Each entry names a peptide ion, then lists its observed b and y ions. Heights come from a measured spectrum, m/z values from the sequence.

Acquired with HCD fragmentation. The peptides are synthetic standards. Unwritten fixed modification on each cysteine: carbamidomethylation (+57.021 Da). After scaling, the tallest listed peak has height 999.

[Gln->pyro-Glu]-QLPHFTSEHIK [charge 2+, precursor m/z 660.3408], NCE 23
147.113	140	y1
260.197	150	y2
322.176	20	b3
397.256	110	y3
459.235	280	b4
526.298	20	y4
530.746	539	b9²⁺
548.283	999	y9²⁺
587.288	370	b10²⁺
606.303	240	b5
613.330	140	y5
707.351	110	b6
714.378	370	y6
794.383	20	b7
861.446	300	y7
923.426	110	b8
998.505	80	y8
1060.485	190	b9
1173.569	150	b10

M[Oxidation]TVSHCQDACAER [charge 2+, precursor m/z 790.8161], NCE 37
175.119	240	y1
249.090	240	b2
304.162	30	y2
348.159	40	b3
375.199	40	y3
435.191	30	b4
535.229	80	y4
573.724	400	y9²⁺
606.266	579	y5
617.240	370	y10²⁺
666.775	100	y11²⁺
717.298	110	y12²⁺
721.293	190	y6
849.352	350	y7
1009.383	999	y8
1146.442	380	y9
1233.474	539	y10
1332.542	110	y11

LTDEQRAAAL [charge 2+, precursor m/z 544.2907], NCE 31
132.102	200	y1
203.139	589	y2
215.139	400	b2
274.176	40	y3
330.166	40	b3
372.188	30	b6²⁺
407.706	120	b7²⁺
443.225	110	b8²⁺
478.743	70	b9²⁺
487.749	40	y9²⁺
501.314	100	y5
629.373	230	y6
743.368	100	b6
758.416	200	y7
814.405	100	b7
873.442	999	y8
885.442	350	b8
956.480	220	b9
974.490	529	y9

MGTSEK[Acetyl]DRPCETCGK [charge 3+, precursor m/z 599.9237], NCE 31
147.113	40	y1
189.069	120	b2
204.134	60	y2
290.117	50	b3
364.165	60	y3
465.213	60	y4
504.223	50	y8²⁺
561.737	130	y9²⁺
594.255	70	y5
646.790	250	y10²⁺
711.311	260	y11²⁺
754.827	589	y12²⁺
805.351	320	y13²⁺
833.862	999	y14²⁺
851.339	70	y7
1007.440	50	y8
1122.467	20	y9

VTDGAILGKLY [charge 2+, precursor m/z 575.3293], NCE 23
182.081	310	y1
201.123	589	b2
295.165	140	y2
316.150	20	b3
373.172	30	b4
423.260	30	y3
428.250	20	b9²⁺
444.209	130	b5
475.271	110	y9²⁺
480.282	340	y4
484.792	140	b10²⁺
525.795	569	y10²⁺
557.293	200	b6
593.366	410	y5
670.377	150	b7
706.450	260	y6
727.398	20	b8
777.487	90	y7
834.508	70	y8
855.493	140	b9
949.535	999	y9
968.578	200	b10
1050.583	170	y10

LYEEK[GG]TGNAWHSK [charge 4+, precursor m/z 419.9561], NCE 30
147.113	240	y1
186.106	60	y3²⁺
234.145	779	y2
277.155	380	b2
279.145	110	y4²⁺
314.664	230	y5²⁺
371.204	999	y3
371.685	150	y6²⁺
400.196	290	y7²⁺
406.197	120	b3
450.720	360	y8²⁺
521.911	80	y12³⁺
557.283	909	y4
571.789	180	y9²⁺
628.320	809	y5
636.310	140	y10²⁺
700.831	80	y11²⁺
742.363	350	y6
782.363	110	y12²⁺
799.385	500	y7
900.432	549	y8

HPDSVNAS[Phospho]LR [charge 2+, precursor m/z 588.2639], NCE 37
175.119	649	y1
235.119	999	b2
288.203	270	y2
721.326	60	b7

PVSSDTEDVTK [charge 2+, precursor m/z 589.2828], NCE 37
147.113	180	y1
197.128	629	b2
248.160	410	y2
284.160	180	b3
347.229	310	y3
371.193	20	b4
462.256	290	y4
486.219	70	b5
587.267	20	b6
591.298	100	y5
692.346	250	y6
807.373	120	y7
831.337	110	b8
894.405	200	y8
981.437	999	y9
1080.505	260	y10

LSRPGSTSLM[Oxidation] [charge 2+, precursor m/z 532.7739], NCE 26
166.053	959	y1
201.123	30	b2
279.137	240	y2
357.224	220	b3
366.169	60	y3
393.709	50	b8²⁺
450.251	80	b9²⁺
467.217	40	y4
476.232	10	y9²⁺
511.299	20	b5
598.331	50	b6
699.378	130	b7
708.323	200	y7
786.410	360	b8
864.424	50	y8
899.495	999	b9
951.456	50	y9

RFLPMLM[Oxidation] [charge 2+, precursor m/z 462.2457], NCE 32
166.053	999	y1
279.137	260	y2
304.177	70	b2
417.261	450	b3
507.231	70	y4
514.314	40	b4
645.354	779	b5
758.438	260	b6

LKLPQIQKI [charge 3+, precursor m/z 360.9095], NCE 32
132.102	180	y1
242.186	819	b2
251.173	30	y4²⁺
260.197	999	y2
290.694	40	b5²⁺
355.270	789	b3
363.729	240	y6²⁺
388.255	340	y3
420.271	20	y7²⁺
452.323	50	b4
484.319	90	y8²⁺
501.340	260	y4
580.382	160	b5
629.398	60	y5
726.451	410	y6
839.535	30	y7

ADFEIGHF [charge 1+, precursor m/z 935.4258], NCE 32
303.145	999	y2
334.140	330	b3
360.167	939	y3
463.182	440	b4
473.251	380	y4
602.293	110	y5
749.362	230	y6
770.347	180	b7

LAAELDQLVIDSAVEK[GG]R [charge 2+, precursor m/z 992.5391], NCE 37
175.119	320	y1
185.128	440	b2
256.166	320	b3
385.208	310	b4
417.257	410	y2
498.292	60	b5
546.299	140	y3
613.319	70	b6
645.368	120	y4
716.405	100	y5
741.378	110	b7
803.437	999	y6
854.462	40	b8
900.479	40	y15²⁺
918.464	440	y7
1031.548	769	y8
1130.616	709	y9
1243.700	330	y10
1371.759	170	y11
1486.786	230	y12
1599.870	80	y13

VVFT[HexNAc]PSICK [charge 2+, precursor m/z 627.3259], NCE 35
147.113	20	y1
199.144	200	b2
302.660	30	y5²⁺
307.143	330	y2
346.213	90	b3
420.228	110	y3
507.260	60	y4
604.312	999	y5
834.424	60	b6